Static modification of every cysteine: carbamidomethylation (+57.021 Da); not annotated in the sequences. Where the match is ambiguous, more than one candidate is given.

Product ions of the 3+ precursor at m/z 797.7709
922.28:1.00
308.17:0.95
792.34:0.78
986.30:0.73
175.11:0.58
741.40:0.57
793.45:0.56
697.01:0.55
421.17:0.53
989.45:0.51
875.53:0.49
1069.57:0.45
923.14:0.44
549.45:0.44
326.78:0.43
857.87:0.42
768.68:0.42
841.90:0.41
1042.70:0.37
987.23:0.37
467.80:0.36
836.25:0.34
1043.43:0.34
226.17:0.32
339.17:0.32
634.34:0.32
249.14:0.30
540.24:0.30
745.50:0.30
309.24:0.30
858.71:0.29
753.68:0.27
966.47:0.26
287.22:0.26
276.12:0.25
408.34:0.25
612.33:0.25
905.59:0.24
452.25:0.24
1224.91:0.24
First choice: LGHLKKEEAEIQAELERLER, probability 90%
Mods: none
Formula: C103H175N31O34
Monoisotopic mass: 2390.2918 Da
Mass error: -0.4 ppm
Intensity explained: 42%
Observed mass: 2390.291 Da
Residues whose order the peaks leave open: L1-G2, E7-E14, L15-L18
Labelled peaks: 175.11 (y1), 408.34 (y6++), 857.87 (y14++), 922.28 (y15++), 986.30 (y16++), 1042.70 (y17++), 741.40 (y18+++), 308.17 (b3), 421.17 (b4), 549.45 (b5), 339.17 (b6++), 697.01 (b18+++), 287.22 (y4++ or y2-NH3)

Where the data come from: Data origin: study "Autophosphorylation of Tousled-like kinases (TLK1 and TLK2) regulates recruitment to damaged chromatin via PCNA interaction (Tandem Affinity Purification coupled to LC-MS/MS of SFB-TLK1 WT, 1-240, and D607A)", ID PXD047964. The sample under study is from Homo sapiens. Conditions of this sample: strain: HEK293T; material: cells; treatment: tandem affinity purification with SFB-TLK1 bait; extract: streptavidin and S-protein affinity purified complexes. Enzyme: trypsin. Note that the instrument was Orbitrap Fusion Lumos. Fragment tolerance: 0.5 m/z.